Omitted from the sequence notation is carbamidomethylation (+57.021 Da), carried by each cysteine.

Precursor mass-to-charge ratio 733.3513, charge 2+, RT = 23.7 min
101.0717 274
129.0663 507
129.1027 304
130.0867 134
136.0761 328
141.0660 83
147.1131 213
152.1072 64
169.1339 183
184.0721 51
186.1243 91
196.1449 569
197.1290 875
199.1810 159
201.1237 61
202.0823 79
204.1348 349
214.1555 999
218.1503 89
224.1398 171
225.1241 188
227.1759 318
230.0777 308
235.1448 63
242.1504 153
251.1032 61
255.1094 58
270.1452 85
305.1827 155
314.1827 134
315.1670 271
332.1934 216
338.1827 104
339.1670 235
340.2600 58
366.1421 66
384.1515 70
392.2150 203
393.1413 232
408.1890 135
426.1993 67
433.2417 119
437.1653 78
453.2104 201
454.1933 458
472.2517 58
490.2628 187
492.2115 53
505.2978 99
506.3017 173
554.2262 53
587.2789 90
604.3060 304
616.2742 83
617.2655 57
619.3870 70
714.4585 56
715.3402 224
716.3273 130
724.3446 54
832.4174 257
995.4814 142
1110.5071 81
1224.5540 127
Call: QINDYVENGTQGK, firm, 99%
Calculated mass: 1464.6845 Da | Intensity explained: 62% | Backbone bonds with an ion: 10 of 12 | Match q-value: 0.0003 | Neutral mass: 1464.688 Da | Order taken from the database: Q1-I2, V6-E7
Fragment assignments:
  147.11 y1
  204.13 y2
  332.19 y3
  433.24 y4
  490.26 y5
  604.31 y6
  832.42 y8
  995.48 y9
  1110.51 y10
  1224.55 y11
  242.15 b2
  129.10 y1-H2O
  130.09 y1-NH3
  186.12 y2-H2O
  314.18 y3-H2O
  315.17 y3-NH3
  472.25 y5-H2O
  587.28 y6-NH3
  224.14 b2-H2O
  225.12 b2-NH3
  338.18 b3-H2O
  339.17 b3-NH3
  453.21 b4-H2O
  454.19 b4-NH3
  616.27 b5-H2O
  715.34 b6-H2O
  716.33 b6-NH3
  101.07 a1
  214.16 a2
  724.34 p-H2O++
  202.08 int. ND-CO
  230.08 int. ND
  393.14 int. NDY
  492.21 int. NDYV
  136.08 Y immonium

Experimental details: Sample organism: Equus caballus. Cleavage enzyme: trypsin. Note that the instrument was Q Exactive.